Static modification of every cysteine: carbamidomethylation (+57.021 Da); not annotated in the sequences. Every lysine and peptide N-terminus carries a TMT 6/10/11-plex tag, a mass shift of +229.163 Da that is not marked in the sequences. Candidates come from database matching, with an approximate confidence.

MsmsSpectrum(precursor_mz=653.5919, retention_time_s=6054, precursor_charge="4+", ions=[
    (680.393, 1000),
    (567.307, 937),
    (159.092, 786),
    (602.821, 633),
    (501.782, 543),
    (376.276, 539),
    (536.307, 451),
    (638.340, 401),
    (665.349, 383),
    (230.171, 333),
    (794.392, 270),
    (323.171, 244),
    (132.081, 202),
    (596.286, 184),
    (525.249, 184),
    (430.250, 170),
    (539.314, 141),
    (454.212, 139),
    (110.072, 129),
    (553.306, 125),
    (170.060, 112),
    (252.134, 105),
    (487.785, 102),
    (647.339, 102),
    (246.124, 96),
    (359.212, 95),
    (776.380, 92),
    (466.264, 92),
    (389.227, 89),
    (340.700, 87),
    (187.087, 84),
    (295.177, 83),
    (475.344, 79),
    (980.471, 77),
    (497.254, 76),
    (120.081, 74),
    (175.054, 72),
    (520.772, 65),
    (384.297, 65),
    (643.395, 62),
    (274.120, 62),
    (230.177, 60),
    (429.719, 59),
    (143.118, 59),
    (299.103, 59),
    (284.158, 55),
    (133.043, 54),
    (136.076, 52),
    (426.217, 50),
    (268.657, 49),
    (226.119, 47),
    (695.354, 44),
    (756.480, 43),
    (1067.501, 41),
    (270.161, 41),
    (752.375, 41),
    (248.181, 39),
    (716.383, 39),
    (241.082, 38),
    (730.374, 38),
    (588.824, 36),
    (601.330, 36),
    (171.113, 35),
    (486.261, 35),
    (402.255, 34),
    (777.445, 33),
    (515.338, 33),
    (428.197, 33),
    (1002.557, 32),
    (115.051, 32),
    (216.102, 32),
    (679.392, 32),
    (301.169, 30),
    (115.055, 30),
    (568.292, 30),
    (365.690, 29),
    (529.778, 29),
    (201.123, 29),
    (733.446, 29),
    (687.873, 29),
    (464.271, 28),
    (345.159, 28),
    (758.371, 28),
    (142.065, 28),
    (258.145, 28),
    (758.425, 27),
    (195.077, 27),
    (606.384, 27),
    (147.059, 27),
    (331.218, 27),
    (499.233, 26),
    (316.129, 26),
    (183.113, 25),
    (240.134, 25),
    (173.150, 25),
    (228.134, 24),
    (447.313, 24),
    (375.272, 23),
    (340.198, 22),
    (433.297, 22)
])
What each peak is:
376.276 y1 +K
536.307 y2 +C
268.657 y2^2+
665.349 y3 +E
794.392 y4 +E
980.471 y5 +W
1067.501 y6 +S
359.212 b1 +E
430.250 b2 +A
567.307 b3 +H
284.158 b3^2+
680.393 b4 +L
340.700 b4^2+
777.445 b5 +P
389.227 b5^2+
466.264 b7^2+ +PG
1002.557 b8 +A
501.782 b8^2+
602.821 b10^2+ +MA
638.340 b11^2+ +A
687.873 b12^2+ +V
716.383 b13^2+ +G
647.339 y3-H2O
776.380 y4-H2O
525.249 y6-H2O^2+
695.354 y10-H2O^2+
331.218 a1
402.255 a2
539.314 a3
143.118 int AV-CO
171.113 int AV
183.113 int LS-H2O
201.123 int LS
226.119 int PGA
228.134 int AVG
240.134 int GLS-H2O
246.124 int SW-CO
252.134 int PPG
258.145 int GLS
274.120 int SW
316.129 int WE
323.171 int PPGA
345.159 int AMAA
428.197 int PGAMA
454.212 int PPGAM
499.233 int PGAMAA
110.072 imm(H)
133.043 imm(C(cam))
159.092 imm(W)
230.171 whole tag
Sequences that fit:
1. EAHLPPGAMAAVGLSWEECK (confidence 99%)
Mods: only the fixed ones
Molecular formula: C110[13C]8H185N27[15N]2O33S2
Precursor mass error: +1.7 ppm
Matched intensity: 77%
Bonds covered: 17 of 19
Species: Homo sapiens

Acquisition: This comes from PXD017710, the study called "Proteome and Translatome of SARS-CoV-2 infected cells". Derived from Homo sapiens. Sample details: run type: fraction series; material: cells; fraction: 5. The protease here was trypsin. Instrument = Q Exactive HF; fragmentation = HCD.